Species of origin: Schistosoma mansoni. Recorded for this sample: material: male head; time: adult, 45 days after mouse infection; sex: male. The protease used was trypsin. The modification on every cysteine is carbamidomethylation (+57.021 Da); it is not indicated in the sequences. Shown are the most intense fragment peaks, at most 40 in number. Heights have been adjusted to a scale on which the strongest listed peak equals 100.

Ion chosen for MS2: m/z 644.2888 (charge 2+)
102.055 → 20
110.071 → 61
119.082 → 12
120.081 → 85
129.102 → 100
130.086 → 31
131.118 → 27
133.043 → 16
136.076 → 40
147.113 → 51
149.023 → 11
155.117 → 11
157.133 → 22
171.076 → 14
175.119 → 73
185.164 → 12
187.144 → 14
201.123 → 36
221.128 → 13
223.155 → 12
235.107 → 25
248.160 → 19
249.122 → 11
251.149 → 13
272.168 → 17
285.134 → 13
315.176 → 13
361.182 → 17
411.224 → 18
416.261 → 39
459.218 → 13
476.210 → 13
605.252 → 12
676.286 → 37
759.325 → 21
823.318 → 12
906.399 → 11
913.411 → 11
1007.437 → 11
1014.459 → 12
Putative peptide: ICTDCNIYTK
Assignment confidence: firm
Molecular formula: C53H86N14O19S2 | Precursor error: -0.4 ppm | Matched intensity: 30% | Cleavages seen: 5 of 9 | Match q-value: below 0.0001 | Protein: P25 alpha-related (G4LUA3) | Protein positions: 30-39 | Species: Schistosoma mansoni | Neutral mass: 1286.563 Da
Fragment assignments:
- 129.102: y1-18
- 130.086: y1-17
- 133.043: imm. C(cam)
- 136.076: imm. Y
- 147.113: y1
- 248.160: y2
- 411.224: y3
- 913.411: y7
- 1014.459: y8
Probably co-isolated: ESTFM(+15.99)AEDADR, charge 2, m/z 644.26; its peaks: y1 175.119, y3 361.182, y4 476.210, y5 605.252, y6 676.286